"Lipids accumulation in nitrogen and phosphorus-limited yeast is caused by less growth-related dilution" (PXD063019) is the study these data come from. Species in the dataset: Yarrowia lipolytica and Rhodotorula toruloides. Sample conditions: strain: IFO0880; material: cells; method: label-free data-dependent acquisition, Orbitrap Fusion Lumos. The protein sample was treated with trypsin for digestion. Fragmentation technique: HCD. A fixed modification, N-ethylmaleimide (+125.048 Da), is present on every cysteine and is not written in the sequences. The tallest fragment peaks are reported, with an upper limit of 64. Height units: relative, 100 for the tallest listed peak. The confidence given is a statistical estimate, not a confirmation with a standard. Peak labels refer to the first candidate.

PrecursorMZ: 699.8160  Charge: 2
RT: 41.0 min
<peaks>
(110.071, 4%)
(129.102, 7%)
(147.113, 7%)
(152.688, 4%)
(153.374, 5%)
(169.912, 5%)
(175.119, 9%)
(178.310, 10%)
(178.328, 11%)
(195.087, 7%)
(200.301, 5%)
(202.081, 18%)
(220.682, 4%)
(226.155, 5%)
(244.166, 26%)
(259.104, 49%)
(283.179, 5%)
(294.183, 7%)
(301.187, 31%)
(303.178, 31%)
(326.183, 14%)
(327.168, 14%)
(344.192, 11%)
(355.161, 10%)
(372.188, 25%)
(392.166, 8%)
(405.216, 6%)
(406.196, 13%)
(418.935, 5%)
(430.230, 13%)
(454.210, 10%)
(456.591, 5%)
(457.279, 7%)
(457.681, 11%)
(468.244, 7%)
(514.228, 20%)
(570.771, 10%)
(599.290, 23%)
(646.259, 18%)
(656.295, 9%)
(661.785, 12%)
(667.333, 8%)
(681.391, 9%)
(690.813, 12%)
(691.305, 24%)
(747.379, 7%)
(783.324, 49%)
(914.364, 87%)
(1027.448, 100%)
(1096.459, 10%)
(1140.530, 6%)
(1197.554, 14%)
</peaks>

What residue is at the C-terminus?
It is arginine (R).

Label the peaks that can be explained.
175.119	y1
303.178	y3
646.259	y5
783.324	y6
392.166	y6++
914.364	y7
457.681	y7++
1027.448	y8
514.228	y8++
1140.530	y9
570.771	y9++
1197.554	y10
656.295	y11++
202.081	b2
259.104	b3
372.188	b4
1096.459	b9
355.161	b4-NH3
468.244	b5-NH3
344.192	a4
690.813	precursor-H2O++
691.305	precursor-NH3++
110.071	imm(H)

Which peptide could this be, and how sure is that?
SNGIIMHCDGAR
Posterior probability: 99%
Other possibilities: none found

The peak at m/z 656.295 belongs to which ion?
What appears at m/z 656.295 is y11++, namely the last 11 residues (NGIIMHCDGAR), charge 2+.